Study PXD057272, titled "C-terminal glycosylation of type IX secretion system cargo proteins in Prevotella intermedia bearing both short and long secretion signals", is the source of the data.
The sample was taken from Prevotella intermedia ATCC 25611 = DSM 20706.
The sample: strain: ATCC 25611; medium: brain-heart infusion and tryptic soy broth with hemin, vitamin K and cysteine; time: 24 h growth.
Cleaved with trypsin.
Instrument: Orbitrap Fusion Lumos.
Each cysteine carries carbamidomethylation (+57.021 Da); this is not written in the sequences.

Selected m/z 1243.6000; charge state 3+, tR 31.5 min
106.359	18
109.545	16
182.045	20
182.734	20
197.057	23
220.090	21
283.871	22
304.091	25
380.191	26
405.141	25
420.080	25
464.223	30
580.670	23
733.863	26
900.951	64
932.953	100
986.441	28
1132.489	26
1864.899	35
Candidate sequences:
1. ETLDVLNGGEMTTYVQISPM(ox)EM(ox)TINKRLDIER (prob. 40%)
2. ETLDVLNGGEM(ox)TTYVQISPMEM(ox)TINKRLDIER (prob. 10%)
3. ETLDVLNGGEM(ox)TTYVQISPM(ox)EMTINKRLDIER (prob. 10%)
4. something unlisted (prob. 40%)
Precursor neutral mass: 3727.778 Da
Peak identities (best match):
106.359	18 [unassigned]
109.545	16 [unassigned]
182.045	20 [unassigned]
182.734	20 [unassigned]
197.057	23 [unassigned]
220.090	21 [unassigned]
283.871	22 [unassigned]
304.091	25 [unassigned]
380.191	26 [unassigned]
405.141	25 [unassigned]
420.080	25 [unassigned]
464.223	30 [unassigned]
580.670	23 [unassigned]
733.863	26 [unassigned]
900.951	64 [unassigned]
932.953	100 [y15++]
986.441	28 [unassigned]
1132.489	26 [unassigned]
1864.899	35 [b17]